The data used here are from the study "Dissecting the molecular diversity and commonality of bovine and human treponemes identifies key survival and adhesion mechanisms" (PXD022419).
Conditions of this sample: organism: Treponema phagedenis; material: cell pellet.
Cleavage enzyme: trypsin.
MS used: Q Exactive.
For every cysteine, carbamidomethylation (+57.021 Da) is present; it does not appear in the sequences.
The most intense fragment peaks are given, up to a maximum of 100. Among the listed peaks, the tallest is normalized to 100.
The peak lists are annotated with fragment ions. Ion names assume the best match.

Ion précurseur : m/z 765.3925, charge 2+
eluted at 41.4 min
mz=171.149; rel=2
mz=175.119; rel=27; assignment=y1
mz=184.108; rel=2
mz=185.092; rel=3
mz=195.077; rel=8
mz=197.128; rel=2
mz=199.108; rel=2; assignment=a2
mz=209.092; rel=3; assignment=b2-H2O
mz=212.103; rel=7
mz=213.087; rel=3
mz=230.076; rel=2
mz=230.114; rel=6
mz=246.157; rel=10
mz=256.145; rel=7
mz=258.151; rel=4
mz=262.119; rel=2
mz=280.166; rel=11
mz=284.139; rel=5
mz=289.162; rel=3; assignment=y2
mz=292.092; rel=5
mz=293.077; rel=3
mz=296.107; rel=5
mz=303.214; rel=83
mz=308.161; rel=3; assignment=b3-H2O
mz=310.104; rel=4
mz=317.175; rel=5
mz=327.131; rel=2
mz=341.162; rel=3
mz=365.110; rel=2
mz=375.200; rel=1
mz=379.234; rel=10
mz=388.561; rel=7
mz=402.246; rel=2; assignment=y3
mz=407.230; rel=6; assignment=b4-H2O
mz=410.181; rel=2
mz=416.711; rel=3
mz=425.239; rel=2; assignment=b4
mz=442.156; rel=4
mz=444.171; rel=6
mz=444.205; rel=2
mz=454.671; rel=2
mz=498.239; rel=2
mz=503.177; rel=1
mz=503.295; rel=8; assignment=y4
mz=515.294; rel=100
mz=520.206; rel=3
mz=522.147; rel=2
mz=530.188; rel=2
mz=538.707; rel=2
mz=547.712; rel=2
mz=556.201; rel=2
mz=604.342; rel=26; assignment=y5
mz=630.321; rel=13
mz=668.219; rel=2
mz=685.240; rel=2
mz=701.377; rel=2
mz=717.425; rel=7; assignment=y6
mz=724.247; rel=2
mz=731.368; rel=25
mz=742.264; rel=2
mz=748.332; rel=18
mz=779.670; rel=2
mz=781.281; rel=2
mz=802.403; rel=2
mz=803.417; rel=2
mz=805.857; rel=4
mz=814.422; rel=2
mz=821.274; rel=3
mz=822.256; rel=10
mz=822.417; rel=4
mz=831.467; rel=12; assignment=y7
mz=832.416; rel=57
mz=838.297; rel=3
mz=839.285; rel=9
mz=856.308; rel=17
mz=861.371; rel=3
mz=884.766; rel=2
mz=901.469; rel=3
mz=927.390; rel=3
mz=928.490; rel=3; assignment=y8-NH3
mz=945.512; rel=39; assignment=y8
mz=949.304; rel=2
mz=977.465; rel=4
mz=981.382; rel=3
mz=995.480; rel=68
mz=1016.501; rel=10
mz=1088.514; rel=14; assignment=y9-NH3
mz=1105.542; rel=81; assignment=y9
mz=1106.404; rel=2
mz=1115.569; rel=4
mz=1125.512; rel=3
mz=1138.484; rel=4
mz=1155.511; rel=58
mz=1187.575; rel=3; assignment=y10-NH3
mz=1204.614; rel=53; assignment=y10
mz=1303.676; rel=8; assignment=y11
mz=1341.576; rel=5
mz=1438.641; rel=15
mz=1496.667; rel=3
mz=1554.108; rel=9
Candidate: EPVVCNNITTLNR (near certain)
Modifications: only the fixed ones
Chemical formula: C63H108N20O22S
Precursor error: +2.4 ppm